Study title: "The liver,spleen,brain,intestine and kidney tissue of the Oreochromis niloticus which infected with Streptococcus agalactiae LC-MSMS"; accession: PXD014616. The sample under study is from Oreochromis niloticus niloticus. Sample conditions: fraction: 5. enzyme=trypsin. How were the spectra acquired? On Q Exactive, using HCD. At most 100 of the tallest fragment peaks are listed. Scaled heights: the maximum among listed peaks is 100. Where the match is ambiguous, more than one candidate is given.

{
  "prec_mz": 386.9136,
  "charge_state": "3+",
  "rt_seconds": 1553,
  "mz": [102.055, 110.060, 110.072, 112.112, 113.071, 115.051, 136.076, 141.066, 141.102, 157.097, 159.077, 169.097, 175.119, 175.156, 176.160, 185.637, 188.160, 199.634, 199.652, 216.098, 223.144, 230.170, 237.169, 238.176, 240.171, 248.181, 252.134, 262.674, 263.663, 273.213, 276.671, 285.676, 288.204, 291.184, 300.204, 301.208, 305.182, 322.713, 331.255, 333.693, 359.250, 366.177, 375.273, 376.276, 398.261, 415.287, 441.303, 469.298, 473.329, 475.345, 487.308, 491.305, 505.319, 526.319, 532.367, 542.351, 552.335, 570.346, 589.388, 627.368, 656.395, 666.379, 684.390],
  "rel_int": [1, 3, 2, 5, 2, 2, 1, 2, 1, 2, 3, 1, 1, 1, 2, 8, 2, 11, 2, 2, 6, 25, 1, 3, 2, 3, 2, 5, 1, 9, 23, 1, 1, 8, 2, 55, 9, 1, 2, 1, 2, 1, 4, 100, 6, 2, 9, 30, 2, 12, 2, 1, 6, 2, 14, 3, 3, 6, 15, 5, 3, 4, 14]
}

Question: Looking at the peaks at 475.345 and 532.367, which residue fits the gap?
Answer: The peaks are 57.022 apart, matching glycine (G) with residue mass 57.021.

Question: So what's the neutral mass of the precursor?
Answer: 1157.719 Da = 3 × (m/z − 1.00728).

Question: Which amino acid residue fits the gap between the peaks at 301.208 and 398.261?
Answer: Between the peaks lies a gap of 97.053, matching proline (P), for which the residue mass is 97.053.

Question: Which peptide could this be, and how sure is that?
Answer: [+229.1629]-APATGGVK[+229.1629]
Confidence: confident, 99%

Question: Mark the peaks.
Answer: 376.276 = y1 | 475.345 = y2 | 238.176 = y2++ | 532.367 = y3 | 589.388 = y4 | 301.208 = b1 | 398.261 = b2 | 469.298 = b3 | 570.346 = b4 | 627.368 = b5 | 684.390 = b6 | 359.250 = y1-NH3 | 552.335 = b4-H2O | 666.379 = b6-H2O | 273.213 = a1 | 441.303 = a3 | 542.351 = a4 | 656.395 = a6 | 115.051 = internal GG | 141.066 = internal TG-H2O | 141.102 = internal PA-CO | 157.097 = internal GV | 159.077 = internal TG | 169.097 = internal PA | 216.098 = internal TGG | 230.170 = intact tag

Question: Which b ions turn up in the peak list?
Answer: b1, b2, b3, b4, b5 and b6.

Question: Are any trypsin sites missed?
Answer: No missed cleavages.

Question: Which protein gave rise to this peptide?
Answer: Core Histone H2A/H2B/H3 domain-containing protein (A0A669BLF9), residues 59 to 66; the same sequence is also encoded elsewhere (other genes: 4).

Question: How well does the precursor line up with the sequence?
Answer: The calculated m/z is 386.9131, so the error is +1.4 ppm.